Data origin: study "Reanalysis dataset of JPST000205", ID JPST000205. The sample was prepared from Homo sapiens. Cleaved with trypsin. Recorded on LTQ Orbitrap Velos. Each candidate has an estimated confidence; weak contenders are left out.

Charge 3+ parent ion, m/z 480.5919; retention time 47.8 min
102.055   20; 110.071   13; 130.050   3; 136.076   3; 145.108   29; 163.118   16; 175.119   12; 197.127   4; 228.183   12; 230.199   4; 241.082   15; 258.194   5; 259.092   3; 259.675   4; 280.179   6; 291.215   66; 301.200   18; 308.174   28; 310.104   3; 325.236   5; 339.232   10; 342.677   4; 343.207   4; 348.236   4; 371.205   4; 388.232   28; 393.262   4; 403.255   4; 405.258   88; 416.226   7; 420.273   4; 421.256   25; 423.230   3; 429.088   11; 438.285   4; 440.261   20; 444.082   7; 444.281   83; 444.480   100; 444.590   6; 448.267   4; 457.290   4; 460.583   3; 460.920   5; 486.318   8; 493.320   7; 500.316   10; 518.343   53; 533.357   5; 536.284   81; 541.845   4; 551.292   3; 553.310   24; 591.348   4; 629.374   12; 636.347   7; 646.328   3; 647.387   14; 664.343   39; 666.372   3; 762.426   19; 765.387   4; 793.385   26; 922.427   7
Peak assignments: [(291.215, "y_1"), (405.258, "y_2"), (518.343, "y_3"), (259.675, "y_3++"), (647.387, "y_4"), (308.174, "b_1"), (421.256, "b_2"), (536.284, "b_3"), (664.343, "b_4"), (793.385, "b_5"), (922.427, "b_6"), (388.232, "y_2-NH3"), (629.374, "y_4-H2O"), (646.328, "b_4-H2O"), (280.179, "a_1"), (393.262, "a_2"), (636.347, "a_4"), (765.387, "a_5"), (241.082, "int(EE-H2O)"), (259.092, "int(EE)"), (102.055, "imm. E"), (136.076, "imm. Y"), (145.108, "intact tag")]
Match: [iTRAQ4plex]-YIDQEELNK[iTRAQ4plex], confident
Precursor error: -0.6 ppm
Matched intensity: 54%
Bonds covered: 8 of 8
Neutral mass: 1438.754 Da
Residues whose order the peaks leave open: none